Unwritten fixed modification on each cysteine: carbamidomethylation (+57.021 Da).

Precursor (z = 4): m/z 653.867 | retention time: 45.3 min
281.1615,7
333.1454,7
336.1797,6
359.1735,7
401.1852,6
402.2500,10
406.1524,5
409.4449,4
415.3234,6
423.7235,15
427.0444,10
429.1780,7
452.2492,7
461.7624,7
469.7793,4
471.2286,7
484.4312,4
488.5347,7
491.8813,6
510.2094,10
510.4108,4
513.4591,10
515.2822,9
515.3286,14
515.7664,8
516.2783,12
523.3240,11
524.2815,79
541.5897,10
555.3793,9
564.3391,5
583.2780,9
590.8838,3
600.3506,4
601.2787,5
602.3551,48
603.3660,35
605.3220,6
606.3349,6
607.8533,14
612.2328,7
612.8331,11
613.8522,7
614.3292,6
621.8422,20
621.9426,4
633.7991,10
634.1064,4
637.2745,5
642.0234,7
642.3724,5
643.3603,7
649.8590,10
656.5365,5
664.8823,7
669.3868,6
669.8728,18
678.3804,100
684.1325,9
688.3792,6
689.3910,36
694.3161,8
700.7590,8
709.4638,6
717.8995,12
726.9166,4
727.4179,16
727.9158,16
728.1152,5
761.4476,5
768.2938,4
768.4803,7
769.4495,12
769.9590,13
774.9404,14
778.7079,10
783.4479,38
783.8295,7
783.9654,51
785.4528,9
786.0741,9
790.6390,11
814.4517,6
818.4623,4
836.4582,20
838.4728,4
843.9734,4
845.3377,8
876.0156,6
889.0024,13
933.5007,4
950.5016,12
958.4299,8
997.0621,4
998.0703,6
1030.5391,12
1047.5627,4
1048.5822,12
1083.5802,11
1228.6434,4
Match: KLLEGEESRISLPLPNFSSLNLR
Match probability: 90%
Mods: none | Explained intensity: 45% | Bonds covered: 10 of 22 | Order taken from the database: K1-S11, N21-R23
Peak labels: 359.1735 int PNF; 402.2500 y_3; 515.2822 y_9-H2O²⁺; 515.3286 y_4; 515.7664 y_9-NH3²⁺; 523.3240 b_5-H2O; 524.2815 y_9²⁺; 602.3551 y_5; 612.8331 b_11-H2O²⁺; 621.8422 b_11²⁺; 642.0234 b_17³⁺; 669.3868 b_12-H2O²⁺; 669.8728 b_12-NH3²⁺; 678.3804 b_12²⁺; 689.3910 y_6; 717.8995 b_13-H2O²⁺; 726.9166 b_13²⁺; 774.9404 b_14-NH3²⁺; 783.4479 b_14²⁺; 818.4623 y_7-H2O; 836.4582 y_7; 889.0024 b_16²⁺; 950.5016 y_8; 1030.5391 y_9-NH3; 1047.5627 y_9

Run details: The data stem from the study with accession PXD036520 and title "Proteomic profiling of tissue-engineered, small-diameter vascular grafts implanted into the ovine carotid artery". Sample from Ovis aries. The enzyme used for digestion was trypsin. MS used: timsTOF Pro.